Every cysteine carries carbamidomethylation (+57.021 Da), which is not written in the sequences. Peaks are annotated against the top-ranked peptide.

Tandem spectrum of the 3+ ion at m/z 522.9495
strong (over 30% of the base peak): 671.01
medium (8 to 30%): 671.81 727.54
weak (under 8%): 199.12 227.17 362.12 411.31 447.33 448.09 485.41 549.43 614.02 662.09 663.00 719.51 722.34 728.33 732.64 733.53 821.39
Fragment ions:
ion	m/z
y6	722.34
y7 +V	821.39
y9(2+) +YL	549.43
y10(2+) +E	614.02
y11(2+) +N	671.01
y12(2+) +L	727.54
b2 +LL	227.17
a2	199.12
Match: LLNEYLVFHYGAK [0.99]
Elemental formula: C76H111N17O19; Theoretical neutral mass: 1565.8242 Da; Cleavages seen: 6 of 12; Order taken from the database: Y5-L6, F8-K13

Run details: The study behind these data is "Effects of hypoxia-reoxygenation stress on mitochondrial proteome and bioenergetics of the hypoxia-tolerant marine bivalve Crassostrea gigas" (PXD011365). Species sampled: Magallana gigas. Peptides were produced with trypsin as the protease. Fragment tolerance: 0.5 m/z.